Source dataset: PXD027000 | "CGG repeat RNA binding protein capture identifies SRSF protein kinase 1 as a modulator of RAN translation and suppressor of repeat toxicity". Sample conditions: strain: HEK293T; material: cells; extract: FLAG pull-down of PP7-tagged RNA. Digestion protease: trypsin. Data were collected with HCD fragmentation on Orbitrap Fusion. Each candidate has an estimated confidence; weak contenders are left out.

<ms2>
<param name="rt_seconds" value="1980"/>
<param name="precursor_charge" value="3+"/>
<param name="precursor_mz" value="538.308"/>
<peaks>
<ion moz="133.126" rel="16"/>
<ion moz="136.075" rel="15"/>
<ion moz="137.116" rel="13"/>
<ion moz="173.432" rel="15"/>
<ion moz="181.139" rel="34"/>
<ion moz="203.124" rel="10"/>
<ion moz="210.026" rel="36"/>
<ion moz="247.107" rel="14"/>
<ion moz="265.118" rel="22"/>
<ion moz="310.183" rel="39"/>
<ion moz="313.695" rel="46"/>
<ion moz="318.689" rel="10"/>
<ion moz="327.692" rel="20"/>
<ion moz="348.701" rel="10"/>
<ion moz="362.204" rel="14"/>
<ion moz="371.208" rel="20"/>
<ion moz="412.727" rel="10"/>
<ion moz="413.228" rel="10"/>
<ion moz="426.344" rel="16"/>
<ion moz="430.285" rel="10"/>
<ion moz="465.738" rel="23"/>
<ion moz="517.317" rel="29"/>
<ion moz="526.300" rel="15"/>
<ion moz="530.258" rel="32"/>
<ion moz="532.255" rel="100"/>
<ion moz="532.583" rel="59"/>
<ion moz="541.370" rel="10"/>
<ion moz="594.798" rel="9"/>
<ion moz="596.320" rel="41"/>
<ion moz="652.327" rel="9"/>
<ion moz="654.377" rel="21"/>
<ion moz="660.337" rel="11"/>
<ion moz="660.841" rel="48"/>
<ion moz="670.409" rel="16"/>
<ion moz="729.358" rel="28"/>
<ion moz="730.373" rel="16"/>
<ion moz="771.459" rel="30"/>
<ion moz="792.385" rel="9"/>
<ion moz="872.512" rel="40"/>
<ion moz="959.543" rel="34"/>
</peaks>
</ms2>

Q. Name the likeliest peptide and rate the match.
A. GR[Label:13C(6)]PISHSTTEDLK[Label:2H(4)]R[Label:13C(6)]
Conf.: secure

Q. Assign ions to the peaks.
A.
872.51 y7
181.14 y1
959.54 y8
771.46 y6
517.32 b5
654.38 b6
371.21 b7^2
327.69 b6^2
670.41 y5
426.34 y3
362.20 b7-H2O^2
203.12 b2-NH3
413.23 b8-H2O^2 isotope
412.73 b8-H2O^2
318.69 b6-H2O^2
541.37 y4
430.29 b4

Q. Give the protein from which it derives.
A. ESF1 homolog (ESF1, Q9H501), residues 57 to 70.

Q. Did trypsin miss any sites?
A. It has none.

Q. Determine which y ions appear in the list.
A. y1, y3, y4, y5, y6, y7 and y8.